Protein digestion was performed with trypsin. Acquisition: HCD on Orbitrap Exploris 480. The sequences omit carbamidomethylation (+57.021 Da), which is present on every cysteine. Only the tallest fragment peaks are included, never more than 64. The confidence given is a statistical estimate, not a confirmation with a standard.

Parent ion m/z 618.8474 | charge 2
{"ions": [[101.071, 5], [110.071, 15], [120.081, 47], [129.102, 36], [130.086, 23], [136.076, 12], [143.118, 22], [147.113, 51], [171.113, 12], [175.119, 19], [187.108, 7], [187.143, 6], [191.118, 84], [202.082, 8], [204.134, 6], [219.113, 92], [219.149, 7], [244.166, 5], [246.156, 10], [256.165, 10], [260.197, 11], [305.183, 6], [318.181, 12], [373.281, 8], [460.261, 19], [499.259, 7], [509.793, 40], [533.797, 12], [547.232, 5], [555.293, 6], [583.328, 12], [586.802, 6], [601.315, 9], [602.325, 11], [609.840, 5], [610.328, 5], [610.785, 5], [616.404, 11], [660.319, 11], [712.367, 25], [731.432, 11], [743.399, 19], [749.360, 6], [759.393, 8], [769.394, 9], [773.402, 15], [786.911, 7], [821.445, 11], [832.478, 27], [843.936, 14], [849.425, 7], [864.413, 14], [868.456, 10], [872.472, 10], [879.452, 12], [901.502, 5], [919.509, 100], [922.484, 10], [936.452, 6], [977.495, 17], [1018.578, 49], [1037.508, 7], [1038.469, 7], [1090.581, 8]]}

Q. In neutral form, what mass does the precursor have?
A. 1235.680 Da. Working: subtract the proton mass 1.00728 from the m/z, then multiply by 2.

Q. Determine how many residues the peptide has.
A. 11 amino acid residues.

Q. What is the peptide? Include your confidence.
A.
1. AFVSTDKDLIK (prob. 99%)

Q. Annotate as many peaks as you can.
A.
mz,ion
120.08,imm. F
129.10,y1-H2O
130.09,y1-NH3
147.11,y1
187.11,int(VS)
191.12,a2
219.11,b2
260.20,y2
318.18,b3
373.28,y3
460.26,y8++
509.79,y9++
583.33,y10++
609.84,p-H2O++
610.33,p-NH3++
616.40,y5
731.43,y6
832.48,y7
864.41,b8
901.50,y8-H2O
919.51,y8
977.50,b9
1018.58,y9
1090.58,b10